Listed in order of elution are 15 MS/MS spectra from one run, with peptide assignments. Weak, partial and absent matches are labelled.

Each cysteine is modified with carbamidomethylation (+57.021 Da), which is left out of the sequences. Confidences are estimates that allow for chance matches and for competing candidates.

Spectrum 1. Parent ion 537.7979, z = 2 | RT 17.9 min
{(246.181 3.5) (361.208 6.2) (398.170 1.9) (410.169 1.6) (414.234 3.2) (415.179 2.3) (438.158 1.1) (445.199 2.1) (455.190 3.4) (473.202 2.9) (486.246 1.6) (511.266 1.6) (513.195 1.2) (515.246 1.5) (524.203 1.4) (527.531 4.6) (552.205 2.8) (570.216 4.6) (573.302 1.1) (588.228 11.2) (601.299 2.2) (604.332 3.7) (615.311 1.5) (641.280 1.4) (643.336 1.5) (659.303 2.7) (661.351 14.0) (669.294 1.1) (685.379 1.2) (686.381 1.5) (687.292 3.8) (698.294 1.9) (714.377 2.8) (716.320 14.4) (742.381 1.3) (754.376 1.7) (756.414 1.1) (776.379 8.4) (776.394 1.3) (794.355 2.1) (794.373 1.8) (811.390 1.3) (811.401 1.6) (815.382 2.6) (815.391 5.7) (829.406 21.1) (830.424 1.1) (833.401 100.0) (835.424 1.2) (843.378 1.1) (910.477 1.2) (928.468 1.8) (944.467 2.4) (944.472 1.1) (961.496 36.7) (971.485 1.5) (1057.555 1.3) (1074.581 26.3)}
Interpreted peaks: 246.181: y2, 361.208: y3, 604.332: y6, 661.351: y7, 776.379: y8, 833.401: y9, 961.496: y10, 414.234: b4, 615.311: b7, 714.377: b8, 829.406: b9, 928.468: b10, 643.336: y7-H2O, 815.391: y9-H2O, 944.467: y10-NH3, 811.390: b9-H2O, 686.381: a8, 1074.581: prec
Rank 1: LKGN(deam)GGSVDVK
Est. probability: 0.99
PTMs: deamidation on N4
Protein: PorT family protein (D1632_11095, A0A3M7LBI4)
Measured neutral mass: 1073.581 Da

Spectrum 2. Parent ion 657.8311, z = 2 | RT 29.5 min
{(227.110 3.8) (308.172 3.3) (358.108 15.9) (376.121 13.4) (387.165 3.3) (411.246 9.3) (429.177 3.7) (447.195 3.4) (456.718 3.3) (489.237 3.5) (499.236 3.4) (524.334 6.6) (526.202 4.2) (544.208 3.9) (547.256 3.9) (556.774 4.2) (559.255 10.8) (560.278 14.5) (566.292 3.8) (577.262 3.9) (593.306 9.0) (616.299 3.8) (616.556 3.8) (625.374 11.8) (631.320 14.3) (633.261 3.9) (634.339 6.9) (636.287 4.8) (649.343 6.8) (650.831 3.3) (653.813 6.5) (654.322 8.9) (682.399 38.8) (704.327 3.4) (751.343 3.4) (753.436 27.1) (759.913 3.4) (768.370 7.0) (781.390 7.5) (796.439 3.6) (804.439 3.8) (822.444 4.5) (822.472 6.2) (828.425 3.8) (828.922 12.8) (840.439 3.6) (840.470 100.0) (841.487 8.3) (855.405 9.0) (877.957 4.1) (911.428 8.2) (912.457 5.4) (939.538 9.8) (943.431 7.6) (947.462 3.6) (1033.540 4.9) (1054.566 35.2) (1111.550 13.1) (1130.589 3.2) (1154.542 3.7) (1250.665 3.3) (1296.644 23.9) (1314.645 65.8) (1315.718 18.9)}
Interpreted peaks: 411.246: y3, 524.334: y4, 625.374: y5, 682.399: y6, 753.436: y7, 840.470: y8, 939.538: y9, 1054.566: y10, 593.306: y11²⁺, 376.121: b3, 633.261: b6, 358.108: b3-H2O, 544.208: b5-H2O, 1314.645: prec
Rank 1: Q(deam)MDVSAGTIHVR
Est. probability: 0.99
PTMs: deamidation on Q1
Protein: AsnC family transcriptional regulator (D1631_15395, A0A3M7TJD9)
Measured neutral mass: 1313.648 Da

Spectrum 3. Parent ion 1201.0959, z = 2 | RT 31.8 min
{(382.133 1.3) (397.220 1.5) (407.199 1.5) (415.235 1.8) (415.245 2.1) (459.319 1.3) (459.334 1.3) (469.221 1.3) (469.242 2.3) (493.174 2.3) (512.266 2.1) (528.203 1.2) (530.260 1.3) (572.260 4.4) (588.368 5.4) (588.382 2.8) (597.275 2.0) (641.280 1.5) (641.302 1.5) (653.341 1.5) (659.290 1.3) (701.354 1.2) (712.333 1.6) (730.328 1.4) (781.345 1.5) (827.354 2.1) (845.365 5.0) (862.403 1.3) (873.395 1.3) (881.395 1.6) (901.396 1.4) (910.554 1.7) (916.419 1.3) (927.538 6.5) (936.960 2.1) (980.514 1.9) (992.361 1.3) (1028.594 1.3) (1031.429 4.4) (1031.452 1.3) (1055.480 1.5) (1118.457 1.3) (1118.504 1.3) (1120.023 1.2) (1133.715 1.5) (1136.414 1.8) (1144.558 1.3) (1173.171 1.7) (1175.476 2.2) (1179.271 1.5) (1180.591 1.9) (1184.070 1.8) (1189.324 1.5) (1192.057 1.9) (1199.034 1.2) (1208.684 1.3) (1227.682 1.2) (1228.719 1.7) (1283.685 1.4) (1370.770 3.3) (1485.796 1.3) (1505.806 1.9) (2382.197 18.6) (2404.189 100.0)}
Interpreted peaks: 459.334: y4, 588.368: y5, 927.538: y8, 1028.594: y9, 1370.770: y13, 1485.796: y14, 1144.558: y24²⁺, 530.260: b7, 659.290: b8, 730.328: b9, 845.365: b10, 1031.429: b12, 1118.457: b13, 1175.476: b14, 1208.684: y11-H2O, 641.280: b8-H2O, 712.333: b9-H2O, 827.354: b10-H2O
Rank 1: ISGGGASQ(deam)ADADSGPTTPEIEALKK
Est. probability: 0.95
PTMs: deamidation on Q8
Protein: Tetratricopeptide repeat protein (D1632_17585, A0A3M7L824)
Measured neutral mass: 2400.177 Da

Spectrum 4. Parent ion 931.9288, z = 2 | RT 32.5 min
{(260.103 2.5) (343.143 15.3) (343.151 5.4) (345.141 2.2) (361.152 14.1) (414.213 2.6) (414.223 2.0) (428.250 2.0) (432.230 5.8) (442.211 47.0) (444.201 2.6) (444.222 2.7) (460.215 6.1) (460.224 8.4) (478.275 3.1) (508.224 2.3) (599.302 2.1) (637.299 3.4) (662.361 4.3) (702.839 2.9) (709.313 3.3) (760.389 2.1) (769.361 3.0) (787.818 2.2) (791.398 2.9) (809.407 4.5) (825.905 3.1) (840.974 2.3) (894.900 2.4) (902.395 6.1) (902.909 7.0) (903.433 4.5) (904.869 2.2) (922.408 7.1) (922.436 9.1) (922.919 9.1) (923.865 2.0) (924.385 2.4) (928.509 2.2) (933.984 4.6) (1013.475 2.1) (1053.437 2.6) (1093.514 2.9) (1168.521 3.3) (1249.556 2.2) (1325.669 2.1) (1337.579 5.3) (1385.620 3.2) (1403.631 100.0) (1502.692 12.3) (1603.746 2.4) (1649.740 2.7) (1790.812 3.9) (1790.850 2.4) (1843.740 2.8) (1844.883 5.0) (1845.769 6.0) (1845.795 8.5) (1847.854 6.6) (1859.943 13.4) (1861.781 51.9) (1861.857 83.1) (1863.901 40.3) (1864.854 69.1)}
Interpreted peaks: 478.275: y4, 924.385: y8, 1053.437: y9, 1249.556: y11, 1403.631: y13, 1502.692: y14, 1603.746: y15, 260.103: b2, 361.152: b3, 460.224: b4, 1168.521: b11, 1385.620: y13-H2O, 343.143: b3-H2O, 442.211: b4-H2O, 432.230: a4, 922.919: prec-H2O²⁺
Rank 1: CVTVPGPVENN(deam)GCPYAK
Est. probability: 0.85
Lower-ranked matches: CVTVPGPVEN(deam)NGCPYAK, 0.10
The fragments leave the site open.
PTMs: deamidation on N11
Measured neutral mass: 1861.843 Da

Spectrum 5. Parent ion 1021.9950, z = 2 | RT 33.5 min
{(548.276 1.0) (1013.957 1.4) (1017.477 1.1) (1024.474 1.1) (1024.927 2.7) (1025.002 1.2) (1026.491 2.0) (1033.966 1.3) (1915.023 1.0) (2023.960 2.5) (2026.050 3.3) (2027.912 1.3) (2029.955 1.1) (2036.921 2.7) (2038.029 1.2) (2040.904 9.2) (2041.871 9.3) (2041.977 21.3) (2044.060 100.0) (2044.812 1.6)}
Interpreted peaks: 548.276: y5
Rank 1: IQ(deam)QIQSEYYNNLGTSQR
Est. probability: 0.10
Lower-ranked matches: IQQ(deam)IQSEYYNNLGTSQR, 0.10; IQQIQ(deam)SEYYNNLGTSQR, 0.10; IQQIQSEYYN(deam)NLGTSQR, 0.05
The fragments leave the site open.
Measured neutral mass: 2041.975 Da

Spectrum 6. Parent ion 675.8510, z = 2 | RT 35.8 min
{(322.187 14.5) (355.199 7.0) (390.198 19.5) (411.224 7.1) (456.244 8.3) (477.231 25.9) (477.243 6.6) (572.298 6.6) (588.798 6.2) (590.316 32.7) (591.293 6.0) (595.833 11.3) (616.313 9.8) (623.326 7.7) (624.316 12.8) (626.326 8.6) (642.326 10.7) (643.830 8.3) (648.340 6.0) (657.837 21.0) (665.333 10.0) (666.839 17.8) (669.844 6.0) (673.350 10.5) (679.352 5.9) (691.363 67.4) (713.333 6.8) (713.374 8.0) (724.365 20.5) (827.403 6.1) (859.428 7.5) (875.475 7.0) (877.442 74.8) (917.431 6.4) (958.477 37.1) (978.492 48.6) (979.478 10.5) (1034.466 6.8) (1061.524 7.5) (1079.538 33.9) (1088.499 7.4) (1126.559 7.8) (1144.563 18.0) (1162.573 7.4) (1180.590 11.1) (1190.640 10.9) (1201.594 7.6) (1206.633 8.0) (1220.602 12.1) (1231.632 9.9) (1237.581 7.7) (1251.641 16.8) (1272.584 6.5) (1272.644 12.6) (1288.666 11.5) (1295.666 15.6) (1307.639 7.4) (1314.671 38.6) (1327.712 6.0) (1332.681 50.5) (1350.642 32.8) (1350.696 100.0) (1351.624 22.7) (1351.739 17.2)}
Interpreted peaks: 390.198: y4, 477.231: y5, 590.316: y6, 691.363: y7, 877.442: y8, 978.492: y9, 1079.538: y10, 1180.590: y11, 673.350: y7-H2O, 859.428: y8-H2O, 1061.524: y10-H2O, 1162.573: y11-H2O, 355.199: b4-H2O, 456.244: b5-H2O, 642.326: b6-H2O, 666.839: prec-H2O²⁺, 1350.696: prec
Rank 1: LGTTTWTLSN(deam)GAK
Est. probability: 0.95
PTMs: deamidation on N10
Measured neutral mass: 1349.687 Da

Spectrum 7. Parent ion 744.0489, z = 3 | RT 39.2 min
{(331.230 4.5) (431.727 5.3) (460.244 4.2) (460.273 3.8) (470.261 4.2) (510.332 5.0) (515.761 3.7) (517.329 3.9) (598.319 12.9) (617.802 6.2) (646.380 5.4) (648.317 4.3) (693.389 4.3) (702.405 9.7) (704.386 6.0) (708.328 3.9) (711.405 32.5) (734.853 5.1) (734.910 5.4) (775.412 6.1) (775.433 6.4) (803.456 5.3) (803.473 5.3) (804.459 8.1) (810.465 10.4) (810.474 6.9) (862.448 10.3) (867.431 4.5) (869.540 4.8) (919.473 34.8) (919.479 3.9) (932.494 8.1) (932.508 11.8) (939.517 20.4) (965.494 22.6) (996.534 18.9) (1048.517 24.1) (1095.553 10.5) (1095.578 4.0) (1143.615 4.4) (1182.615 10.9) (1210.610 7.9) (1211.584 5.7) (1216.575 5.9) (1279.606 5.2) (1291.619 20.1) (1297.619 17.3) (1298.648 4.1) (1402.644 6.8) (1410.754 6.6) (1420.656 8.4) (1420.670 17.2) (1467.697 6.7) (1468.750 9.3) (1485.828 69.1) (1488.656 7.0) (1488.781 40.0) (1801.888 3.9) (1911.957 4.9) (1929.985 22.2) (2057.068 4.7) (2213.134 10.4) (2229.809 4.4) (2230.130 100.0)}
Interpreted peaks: 517.329: y4, 646.380: y5, 775.412: y6, 862.448: y7, 431.727: y7²⁺, 919.473: y8, 460.244: y8²⁺, 1048.517: y9, 617.802: y10²⁺, 1291.619: y11, 1420.656: y12, 867.431: y15²⁺, 1929.985: y17, 965.494: y17²⁺, 598.319: b6, 711.405: b7, 810.474: b8, 939.517: b9, 470.261: b9²⁺, 996.534: b10, 1182.615: b11, 515.761: y9-H2O²⁺, 1216.575: y10-H2O, 1402.644: y12-H2O, 1911.957: y17-H2O, 693.389: b7-H2O, 2230.130: prec, 510.332: int PVTIV
Rank 1: N(deam)GKPVTIVEGWEGSEEELKK
Est. probability: 0.98
PTMs: deamidation on N1
Measured neutral mass: 2229.125 Da

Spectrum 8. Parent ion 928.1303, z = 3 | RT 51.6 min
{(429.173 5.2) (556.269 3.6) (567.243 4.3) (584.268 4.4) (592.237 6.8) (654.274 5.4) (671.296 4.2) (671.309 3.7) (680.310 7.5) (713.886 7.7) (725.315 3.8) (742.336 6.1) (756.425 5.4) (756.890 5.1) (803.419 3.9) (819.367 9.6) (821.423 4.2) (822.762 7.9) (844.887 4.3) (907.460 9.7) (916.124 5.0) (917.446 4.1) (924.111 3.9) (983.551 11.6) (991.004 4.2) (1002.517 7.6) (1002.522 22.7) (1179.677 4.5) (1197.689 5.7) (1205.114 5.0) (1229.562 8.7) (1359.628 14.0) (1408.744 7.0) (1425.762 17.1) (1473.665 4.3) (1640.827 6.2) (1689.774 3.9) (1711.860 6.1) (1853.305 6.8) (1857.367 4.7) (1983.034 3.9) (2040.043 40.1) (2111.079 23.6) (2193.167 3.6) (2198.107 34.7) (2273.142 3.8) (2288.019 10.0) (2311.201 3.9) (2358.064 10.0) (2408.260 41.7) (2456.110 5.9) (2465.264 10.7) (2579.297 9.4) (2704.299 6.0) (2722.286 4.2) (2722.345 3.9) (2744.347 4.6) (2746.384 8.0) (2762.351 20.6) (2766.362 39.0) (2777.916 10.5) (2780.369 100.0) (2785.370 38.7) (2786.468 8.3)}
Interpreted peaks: 1002.522: y9, 756.890: y13²⁺, 1640.827: y15, 1711.860: y16, 1983.034: y19, 2040.043: y20, 2111.079: y21, 2198.107: y22, 2311.201: y23, 2408.260: y24, 2465.264: y25, 2579.297: y26, 584.268: b6, 671.296: b7, 742.336: b8, 567.243: b6-NH3, 654.274: b7-NH3, 725.315: b8-NH3, 556.269: a6
Rank 1: DSNGPISAGGITAGASYFIPLSSEGERK picked at isotope +1
Est. probability: 0.90
PTMs: none
Measured neutral mass: 2781.369 Da (M+1 peak)

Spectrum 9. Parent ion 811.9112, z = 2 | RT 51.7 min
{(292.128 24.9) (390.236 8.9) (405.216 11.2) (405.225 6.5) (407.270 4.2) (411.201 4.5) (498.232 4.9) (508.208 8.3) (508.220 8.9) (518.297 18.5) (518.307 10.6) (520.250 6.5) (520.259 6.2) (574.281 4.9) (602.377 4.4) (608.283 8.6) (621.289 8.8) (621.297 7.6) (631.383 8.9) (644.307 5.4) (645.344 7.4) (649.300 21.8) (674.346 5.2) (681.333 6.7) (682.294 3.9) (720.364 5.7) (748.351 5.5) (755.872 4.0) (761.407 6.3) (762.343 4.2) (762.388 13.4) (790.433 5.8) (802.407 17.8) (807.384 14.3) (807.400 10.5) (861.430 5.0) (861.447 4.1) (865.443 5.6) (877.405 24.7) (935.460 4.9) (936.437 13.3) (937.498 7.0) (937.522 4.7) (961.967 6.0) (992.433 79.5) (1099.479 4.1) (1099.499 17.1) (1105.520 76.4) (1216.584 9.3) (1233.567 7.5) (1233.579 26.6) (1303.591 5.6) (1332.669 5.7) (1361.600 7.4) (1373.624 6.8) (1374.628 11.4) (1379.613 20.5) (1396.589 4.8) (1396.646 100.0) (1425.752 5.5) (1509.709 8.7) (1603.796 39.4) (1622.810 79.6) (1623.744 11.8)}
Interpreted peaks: 405.225: y3, 520.259: y4, 649.300: y5, 762.388: y6, 877.405: y7, 992.433: y8, 1105.520: y9, 1233.579: y10, 1396.646: y11, 1509.709: y12, 390.236: b3, 518.297: b4, 631.383: b5, 861.430: b7, 608.283: y10-H2O²⁺, 1379.613: y11-NH3, 1622.810: prec, 292.128: int YQ, 405.216: int IYQ
Rank 1: IIYQIDDIQ(deam)DVMR
Est. probability: 0.99
PTMs: deamidation on Q9
Protein: AsnC family transcriptional regulator (D1631_15395, A0A3M7TJD9)
Measured neutral mass: 1621.808 Da

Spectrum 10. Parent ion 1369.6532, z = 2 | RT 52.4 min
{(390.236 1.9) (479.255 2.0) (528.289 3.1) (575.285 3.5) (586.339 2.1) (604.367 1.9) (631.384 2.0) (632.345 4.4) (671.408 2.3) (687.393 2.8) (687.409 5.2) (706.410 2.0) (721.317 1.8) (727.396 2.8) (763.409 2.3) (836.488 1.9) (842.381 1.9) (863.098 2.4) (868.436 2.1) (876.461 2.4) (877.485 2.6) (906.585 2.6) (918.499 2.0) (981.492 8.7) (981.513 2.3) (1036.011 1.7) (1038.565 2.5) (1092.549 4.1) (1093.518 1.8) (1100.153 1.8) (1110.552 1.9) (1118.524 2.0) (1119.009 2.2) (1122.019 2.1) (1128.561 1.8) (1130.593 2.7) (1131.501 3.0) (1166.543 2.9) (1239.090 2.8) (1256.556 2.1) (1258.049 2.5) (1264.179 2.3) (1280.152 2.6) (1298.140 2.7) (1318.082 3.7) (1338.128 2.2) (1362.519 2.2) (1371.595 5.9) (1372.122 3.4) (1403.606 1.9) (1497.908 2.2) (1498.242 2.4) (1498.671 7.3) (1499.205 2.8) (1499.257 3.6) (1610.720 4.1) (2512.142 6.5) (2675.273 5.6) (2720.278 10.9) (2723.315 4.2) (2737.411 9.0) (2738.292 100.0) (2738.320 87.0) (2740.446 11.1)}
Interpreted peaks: 631.384: y6, 876.461: y8, 1092.549: y10, 1610.720: y14, 2512.142: y21, 1256.556: y21²⁺, 390.236: b3, 604.367: b5, 981.492: b8, 1128.561: b9, 1166.543: y20-NH3²⁺, 687.409: b6-H2O, 1110.552: b9-H2O, 2738.292: prec
Rank 1: ILYITTEM(ox)FPYQ(deam)EDTNMATVVNK
Est. probability: 0.65
Lower-ranked matches: ILYITTEM(ox)FPYQEDTNMATVVN(deam)K, 0.10; ILYITTEM(ox)FPYQEDTN(deam)MATVVNK, 0.05
The fragments leave the site open.
Measured neutral mass: 2737.292 Da

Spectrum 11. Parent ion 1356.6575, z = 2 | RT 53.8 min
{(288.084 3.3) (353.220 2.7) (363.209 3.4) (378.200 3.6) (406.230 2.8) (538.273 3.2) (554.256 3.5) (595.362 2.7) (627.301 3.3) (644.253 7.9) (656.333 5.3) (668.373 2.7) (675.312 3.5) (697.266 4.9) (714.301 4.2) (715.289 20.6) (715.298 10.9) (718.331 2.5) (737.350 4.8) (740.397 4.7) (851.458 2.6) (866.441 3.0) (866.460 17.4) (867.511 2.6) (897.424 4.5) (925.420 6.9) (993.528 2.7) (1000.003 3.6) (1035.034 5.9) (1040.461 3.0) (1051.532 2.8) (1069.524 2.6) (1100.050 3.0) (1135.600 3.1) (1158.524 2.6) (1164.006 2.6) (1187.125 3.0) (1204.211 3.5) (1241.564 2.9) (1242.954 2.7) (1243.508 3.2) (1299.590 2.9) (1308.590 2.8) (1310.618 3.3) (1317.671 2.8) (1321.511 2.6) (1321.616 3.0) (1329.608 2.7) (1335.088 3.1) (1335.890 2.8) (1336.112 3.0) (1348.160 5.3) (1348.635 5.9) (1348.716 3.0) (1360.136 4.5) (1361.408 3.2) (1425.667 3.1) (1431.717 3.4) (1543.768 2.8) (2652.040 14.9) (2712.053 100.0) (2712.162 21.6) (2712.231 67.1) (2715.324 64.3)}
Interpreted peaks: 406.230: y4, 656.333: y6, 866.460: y8, 1431.717: y13, 1035.034: y19²⁺, 288.084: b3, 644.253: b7, 715.289: b8, 925.420: b10, 1051.532: y10-NH3, 697.266: b8-H2O, 1348.160: prec-NH3²⁺
Rank 1: DGDGVAQ(deam)APINELDFTTTPIYSTGTK
Est. probability: 0.75
Measured neutral mass: 2711.300 Da

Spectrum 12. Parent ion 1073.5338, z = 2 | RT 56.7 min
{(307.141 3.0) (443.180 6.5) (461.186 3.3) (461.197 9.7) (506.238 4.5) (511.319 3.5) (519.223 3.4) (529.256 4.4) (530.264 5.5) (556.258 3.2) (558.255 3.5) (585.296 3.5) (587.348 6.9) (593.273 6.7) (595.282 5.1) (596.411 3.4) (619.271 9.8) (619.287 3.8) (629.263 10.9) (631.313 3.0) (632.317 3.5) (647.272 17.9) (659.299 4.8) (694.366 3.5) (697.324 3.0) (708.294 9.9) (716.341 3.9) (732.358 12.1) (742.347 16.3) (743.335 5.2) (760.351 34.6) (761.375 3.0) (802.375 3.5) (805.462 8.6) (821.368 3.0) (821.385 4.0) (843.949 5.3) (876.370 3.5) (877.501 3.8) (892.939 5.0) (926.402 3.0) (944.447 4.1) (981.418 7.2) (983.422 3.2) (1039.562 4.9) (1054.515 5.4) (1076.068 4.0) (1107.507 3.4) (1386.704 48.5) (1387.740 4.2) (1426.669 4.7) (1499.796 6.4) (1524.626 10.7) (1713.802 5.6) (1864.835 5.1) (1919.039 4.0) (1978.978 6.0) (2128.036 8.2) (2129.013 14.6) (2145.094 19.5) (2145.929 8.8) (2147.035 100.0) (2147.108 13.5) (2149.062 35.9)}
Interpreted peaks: 587.348: y5, 805.462: y7, 1039.562: y9, 1386.704: y12, 1499.796: y13, 461.186: b4, 647.272: b5, 760.351: b6, 944.447: b8, 1107.507: b9, 443.180: b4-H2O, 629.263: b5-H2O, 742.347: b6-H2O, 743.335: b6-NH3, 732.358: a6, 530.264: int TQ(deam)WL
Rank 1: ETTQ(deam)WLPSYYAAFAQIQK
Est. probability: 0.85
PTMs: deamidation on Q4
Measured neutral mass: 2145.053 Da

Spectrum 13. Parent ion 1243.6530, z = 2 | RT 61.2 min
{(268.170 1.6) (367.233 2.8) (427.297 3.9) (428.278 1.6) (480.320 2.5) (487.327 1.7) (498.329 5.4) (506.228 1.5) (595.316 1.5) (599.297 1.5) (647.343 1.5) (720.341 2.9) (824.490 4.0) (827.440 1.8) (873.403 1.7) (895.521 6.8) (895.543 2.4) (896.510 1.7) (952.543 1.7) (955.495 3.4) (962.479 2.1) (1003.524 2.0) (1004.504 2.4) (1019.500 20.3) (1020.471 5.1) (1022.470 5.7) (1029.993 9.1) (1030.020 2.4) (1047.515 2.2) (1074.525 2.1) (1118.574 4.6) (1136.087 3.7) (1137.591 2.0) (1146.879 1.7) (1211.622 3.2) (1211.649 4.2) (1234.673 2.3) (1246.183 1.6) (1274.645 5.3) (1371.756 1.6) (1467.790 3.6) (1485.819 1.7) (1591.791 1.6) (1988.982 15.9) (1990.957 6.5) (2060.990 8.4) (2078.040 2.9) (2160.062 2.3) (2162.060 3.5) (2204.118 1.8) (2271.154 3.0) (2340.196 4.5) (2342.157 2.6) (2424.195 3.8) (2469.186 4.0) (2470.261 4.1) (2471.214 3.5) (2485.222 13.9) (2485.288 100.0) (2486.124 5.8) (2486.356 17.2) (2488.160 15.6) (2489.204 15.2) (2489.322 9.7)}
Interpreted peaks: 487.327: y4, 647.343: y5, 1019.500: y8, 1118.574: y9, 1274.645: y11, 1030.020: y19²⁺, 2271.154: y21, 1136.087: y21²⁺, 427.297: b4, 498.329: b5, 824.490: b8, 895.521: b9, 952.543: b10, 1211.649: b12, 480.320: b5-H2O, 2485.288: prec
Rank 1: TLIVAPQTAGCVGVVPM(ox)QCLQVK picked at isotope +1
Est. probability: 0.85
PTMs: oxidation on M17
Protein: DUF4377 domain-containing protein (D1632_09285, A0A3M7LDV6)
Measured neutral mass: 2485.291 Da (M+1 peak)

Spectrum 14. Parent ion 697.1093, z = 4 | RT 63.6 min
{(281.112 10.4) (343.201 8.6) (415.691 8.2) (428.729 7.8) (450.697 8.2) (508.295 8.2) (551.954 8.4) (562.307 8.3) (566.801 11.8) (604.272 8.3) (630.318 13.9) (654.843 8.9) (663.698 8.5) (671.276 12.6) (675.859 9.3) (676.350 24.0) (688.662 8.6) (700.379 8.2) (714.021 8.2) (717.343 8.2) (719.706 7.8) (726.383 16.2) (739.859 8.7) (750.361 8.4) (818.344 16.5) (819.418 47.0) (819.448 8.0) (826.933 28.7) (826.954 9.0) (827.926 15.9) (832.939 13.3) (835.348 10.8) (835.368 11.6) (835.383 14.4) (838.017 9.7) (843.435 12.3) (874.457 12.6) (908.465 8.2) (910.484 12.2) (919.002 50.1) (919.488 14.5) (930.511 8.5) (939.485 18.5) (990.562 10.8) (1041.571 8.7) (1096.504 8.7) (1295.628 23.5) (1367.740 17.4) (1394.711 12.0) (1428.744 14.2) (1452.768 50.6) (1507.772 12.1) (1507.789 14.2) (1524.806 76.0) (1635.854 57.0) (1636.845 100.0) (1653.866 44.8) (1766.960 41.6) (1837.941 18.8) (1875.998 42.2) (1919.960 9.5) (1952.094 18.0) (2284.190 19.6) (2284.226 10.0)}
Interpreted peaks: 874.457: y8, 1524.806: y14, 826.933: y15²⁺, 919.002: y17²⁺, 835.368: b7, 428.729: y8-H2O²⁺, 1507.789: y14-NH3, 1635.854: y15-NH3, 910.484: y17-NH3²⁺, 1636.845: y15-NH3 isotope
Rank 1: WDSLGEFLALQASLEHLAQTQGNKK picked at isotope +1
Est. probability: 0.30
Measured neutral mass: 2784.408 Da (M+1 peak)

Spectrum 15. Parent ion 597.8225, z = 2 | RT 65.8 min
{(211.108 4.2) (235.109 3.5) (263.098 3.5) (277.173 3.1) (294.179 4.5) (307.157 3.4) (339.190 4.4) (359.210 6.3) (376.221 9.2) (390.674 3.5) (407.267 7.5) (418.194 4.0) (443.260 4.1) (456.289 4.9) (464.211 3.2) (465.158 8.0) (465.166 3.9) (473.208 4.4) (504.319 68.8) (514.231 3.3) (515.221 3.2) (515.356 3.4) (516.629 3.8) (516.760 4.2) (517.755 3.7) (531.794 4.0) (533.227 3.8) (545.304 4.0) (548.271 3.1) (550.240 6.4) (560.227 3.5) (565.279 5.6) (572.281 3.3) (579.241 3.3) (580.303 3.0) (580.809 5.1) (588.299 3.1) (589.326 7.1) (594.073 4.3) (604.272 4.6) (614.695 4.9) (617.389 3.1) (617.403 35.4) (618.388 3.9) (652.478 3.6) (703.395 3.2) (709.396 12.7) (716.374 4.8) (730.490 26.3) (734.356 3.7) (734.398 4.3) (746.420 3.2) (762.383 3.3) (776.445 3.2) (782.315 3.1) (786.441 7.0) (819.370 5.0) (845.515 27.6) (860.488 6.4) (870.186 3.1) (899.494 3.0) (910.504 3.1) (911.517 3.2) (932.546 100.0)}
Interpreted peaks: 294.179: y2, 407.267: y3, 504.319: y4, 617.403: y5, 730.490: y6, 845.515: y7, 932.546: y8, 465.158: b4, 531.794: y9-NH3²⁺, 560.227: b5-H2O, 235.109: a2
Rank 1: N(deam)FSDLLPLFK
Est. probability: 0.98
PTMs: deamidation on N1
Protein: Uroporphyrinogen-III synthase (D1631_02310, A0A3M7TLA0)
Measured neutral mass: 1193.630 Da

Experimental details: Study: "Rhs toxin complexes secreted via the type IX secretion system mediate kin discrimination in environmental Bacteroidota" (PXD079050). Sample organism: Chryseobacterium nematophagum. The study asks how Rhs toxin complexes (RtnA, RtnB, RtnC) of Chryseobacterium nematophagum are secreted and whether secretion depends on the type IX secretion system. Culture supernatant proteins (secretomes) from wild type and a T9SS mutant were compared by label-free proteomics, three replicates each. Sample conditions: material: culture supernatant (secreted proteins); time: overnight culture; extract: TCA precipitation. Enzymatic digestion was performed using trypsin. Which instrument? timsTOF HT.